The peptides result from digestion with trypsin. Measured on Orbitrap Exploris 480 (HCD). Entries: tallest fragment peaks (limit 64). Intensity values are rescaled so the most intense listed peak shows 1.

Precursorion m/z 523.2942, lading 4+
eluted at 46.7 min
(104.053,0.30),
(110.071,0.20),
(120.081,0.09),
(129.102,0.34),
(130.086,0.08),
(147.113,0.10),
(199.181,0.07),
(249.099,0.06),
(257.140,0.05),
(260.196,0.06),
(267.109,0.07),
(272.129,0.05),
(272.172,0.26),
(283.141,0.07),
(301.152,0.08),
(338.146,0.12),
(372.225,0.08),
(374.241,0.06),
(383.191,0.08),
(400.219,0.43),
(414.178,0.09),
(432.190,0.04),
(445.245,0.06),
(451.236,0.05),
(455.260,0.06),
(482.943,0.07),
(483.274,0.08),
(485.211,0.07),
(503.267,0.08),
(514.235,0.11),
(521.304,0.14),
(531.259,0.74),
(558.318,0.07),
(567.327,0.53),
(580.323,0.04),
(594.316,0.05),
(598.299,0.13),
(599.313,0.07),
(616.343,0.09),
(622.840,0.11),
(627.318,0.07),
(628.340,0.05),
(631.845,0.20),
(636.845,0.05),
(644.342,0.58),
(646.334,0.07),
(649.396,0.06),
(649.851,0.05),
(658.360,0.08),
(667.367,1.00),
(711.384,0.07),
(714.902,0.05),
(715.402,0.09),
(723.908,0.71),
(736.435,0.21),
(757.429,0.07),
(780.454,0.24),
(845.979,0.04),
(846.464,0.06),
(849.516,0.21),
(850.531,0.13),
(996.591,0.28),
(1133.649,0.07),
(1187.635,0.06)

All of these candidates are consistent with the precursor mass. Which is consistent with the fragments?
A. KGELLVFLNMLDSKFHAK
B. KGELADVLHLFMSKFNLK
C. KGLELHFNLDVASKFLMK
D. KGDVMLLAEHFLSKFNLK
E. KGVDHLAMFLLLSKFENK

D, namely KGDVMLLAEHFLSKFNLK. b and y ions matched: 1 for A, 6 for B, 1 for C, 22 for D and 3 for E.

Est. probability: 99%
Peak identities: imm M = 104.053 | imm H = 110.071 | imm F = 120.081 | y1-H2O = 129.102 | y1-NH3 = 130.086 | y1 = 147.113 | int. EH-H2O = 249.099 | y2 = 260.196 | int. EH = 267.109 | b3-H2O = 283.141 | b3 = 301.152 | int. AEH = 338.146 | a4 = 372.225 | y3 = 374.241 | b4-NH3 = 383.191 | b4 = 400.219 | int. EHF = 414.178 | y11^3+ = 445.245 | y12^3+ = 482.943 | y12^3+ 13C = 483.274 | int. AEHF = 485.211 | a5 = 503.267 | b5-NH3 = 514.235 | y4 = 521.304 | b5 = 531.259 | y9-H2O^2+ = 558.318 | y9^2+ = 567.327 | y10-H2O^2+ = 622.840 | b6-NH3 = 627.318 | y10^2+ = 631.845 | b6 = 644.342 | y5 = 649.396 | y11-H2O^2+ = 658.360 | y11^2+ = 667.367 | y12-H2O^2+ = 714.902 | y12-NH3^2+ = 715.402 | y12^2+ = 723.908 | y6 = 736.435 | b7 = 757.429 | y13^2+ = 780.454 | y14^2+ = 845.979 | y7 = 849.516 | y8 = 996.591 | y9 = 1133.649